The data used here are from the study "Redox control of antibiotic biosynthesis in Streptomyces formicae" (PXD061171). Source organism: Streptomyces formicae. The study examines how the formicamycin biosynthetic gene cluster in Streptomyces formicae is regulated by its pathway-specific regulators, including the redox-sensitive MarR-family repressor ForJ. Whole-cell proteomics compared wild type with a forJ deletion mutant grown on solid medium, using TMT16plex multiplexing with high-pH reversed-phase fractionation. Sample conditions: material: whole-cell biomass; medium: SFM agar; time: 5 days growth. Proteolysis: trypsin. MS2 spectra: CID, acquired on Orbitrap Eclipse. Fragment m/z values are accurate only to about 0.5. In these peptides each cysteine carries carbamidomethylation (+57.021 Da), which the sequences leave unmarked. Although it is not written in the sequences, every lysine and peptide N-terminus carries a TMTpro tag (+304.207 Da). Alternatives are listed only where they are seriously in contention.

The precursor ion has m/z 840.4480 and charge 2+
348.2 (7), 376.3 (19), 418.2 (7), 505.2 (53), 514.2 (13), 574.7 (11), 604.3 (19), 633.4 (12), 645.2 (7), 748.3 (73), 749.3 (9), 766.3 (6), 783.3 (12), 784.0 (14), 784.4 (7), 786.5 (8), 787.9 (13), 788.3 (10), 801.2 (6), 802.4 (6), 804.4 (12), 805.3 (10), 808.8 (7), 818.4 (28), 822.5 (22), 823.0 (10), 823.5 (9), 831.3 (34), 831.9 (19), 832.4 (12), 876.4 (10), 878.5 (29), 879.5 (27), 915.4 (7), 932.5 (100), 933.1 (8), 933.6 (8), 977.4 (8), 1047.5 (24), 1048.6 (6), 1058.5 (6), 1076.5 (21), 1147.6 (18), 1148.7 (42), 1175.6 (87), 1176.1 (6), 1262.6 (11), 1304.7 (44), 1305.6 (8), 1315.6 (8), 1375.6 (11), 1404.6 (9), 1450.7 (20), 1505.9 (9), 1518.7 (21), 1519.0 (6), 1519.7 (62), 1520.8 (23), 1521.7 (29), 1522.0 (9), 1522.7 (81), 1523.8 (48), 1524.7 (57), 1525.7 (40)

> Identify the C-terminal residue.
Arginine (R).

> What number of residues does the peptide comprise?
13 residues in total.

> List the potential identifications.
AEQDQTVVSAATR
P(correct): 99%

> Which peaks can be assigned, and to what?
y(4): 418.2
y(6): 604.3
y(8): 804.4
y(9): 932.5
y(10): 1047.5
y(11): 1175.6
y(12): 1304.7
b(1): 376.3
b(3): 633.4
b(4): 748.3
b(5): 876.4
b(6): 977.4
b(7): 1076.5
b(9): 1262.6
b(11): 1404.6
b(12): 1505.9
y(8)-H2O: 786.5
y(9)-NH3: 915.4
b(7)-H2O: 1058.5
b(10)-H2O: 1315.6
a(1): 348.2
a(8): 1147.6
y(5) or b(2): 505.2
prec-H2O++: 831.3
b(4) isotope: 749.3
y(12) isotope: 1305.6

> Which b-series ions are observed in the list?
b1, b3, b4, b5, b6, b7, b9, b11 and b12.

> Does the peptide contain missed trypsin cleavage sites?
No site was missed.

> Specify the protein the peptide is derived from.
Prevent-host-death family protein (KY5_3606, A0A291QAZ8), residues 50 to 62.